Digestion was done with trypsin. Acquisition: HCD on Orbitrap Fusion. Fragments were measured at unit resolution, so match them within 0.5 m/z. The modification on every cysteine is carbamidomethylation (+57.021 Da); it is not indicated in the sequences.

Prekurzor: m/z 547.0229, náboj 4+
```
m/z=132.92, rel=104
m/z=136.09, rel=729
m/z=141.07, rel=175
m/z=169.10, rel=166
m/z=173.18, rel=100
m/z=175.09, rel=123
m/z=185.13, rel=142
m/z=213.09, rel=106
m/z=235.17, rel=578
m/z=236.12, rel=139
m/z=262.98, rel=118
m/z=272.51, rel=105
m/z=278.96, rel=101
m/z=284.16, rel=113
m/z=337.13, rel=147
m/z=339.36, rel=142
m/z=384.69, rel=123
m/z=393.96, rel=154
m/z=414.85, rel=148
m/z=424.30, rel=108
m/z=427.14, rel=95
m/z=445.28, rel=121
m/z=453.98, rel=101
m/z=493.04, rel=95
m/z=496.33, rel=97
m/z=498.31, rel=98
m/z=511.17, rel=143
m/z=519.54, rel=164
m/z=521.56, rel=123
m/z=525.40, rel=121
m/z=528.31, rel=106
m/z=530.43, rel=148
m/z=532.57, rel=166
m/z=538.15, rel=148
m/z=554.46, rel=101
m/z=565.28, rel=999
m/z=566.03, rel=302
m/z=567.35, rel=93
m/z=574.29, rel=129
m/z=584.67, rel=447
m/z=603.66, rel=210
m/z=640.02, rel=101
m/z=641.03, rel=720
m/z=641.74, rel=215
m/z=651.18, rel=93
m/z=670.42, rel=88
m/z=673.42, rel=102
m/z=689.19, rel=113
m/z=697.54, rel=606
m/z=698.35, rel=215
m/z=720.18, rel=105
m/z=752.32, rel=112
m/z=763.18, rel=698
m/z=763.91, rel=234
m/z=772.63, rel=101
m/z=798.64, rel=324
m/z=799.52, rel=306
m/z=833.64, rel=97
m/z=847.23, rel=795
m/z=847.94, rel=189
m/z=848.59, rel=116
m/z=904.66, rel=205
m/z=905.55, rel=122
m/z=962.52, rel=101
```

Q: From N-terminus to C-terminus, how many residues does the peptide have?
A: It contains 19 residues.

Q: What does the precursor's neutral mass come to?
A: By the relation M = (m/z − 1.00728) × 4, M is 2184.062 Da.

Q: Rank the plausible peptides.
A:
* VYDDPAMLLEHLDEVGGRR: 99%

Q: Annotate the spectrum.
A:
- y15+++ or b10-H2O++, 565.28
- y15++, 847.23
- imm Y, 136.09
- y11++, 641.03
- y13++, 763.18
- y12++, 697.54
- a2+, 235.17
- y10++, 584.67
- y14++, 798.64
- y16++, 904.66
- b10++, 574.29
- y1+, 175.09
- y4+, 445.28
- b2+, 262.98
- y6+, 673.42
- b4+, 493.04

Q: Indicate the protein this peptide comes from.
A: HAD family hydrolase (BK022_19245, A0A1S1NXI6), residues 206 to 224; number of other genes with the same peptide: 2.

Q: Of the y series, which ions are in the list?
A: y1, y4, y6, y10, y11, y12, y13, y14, y15 and y16.

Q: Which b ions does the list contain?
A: b2, b4 and b10.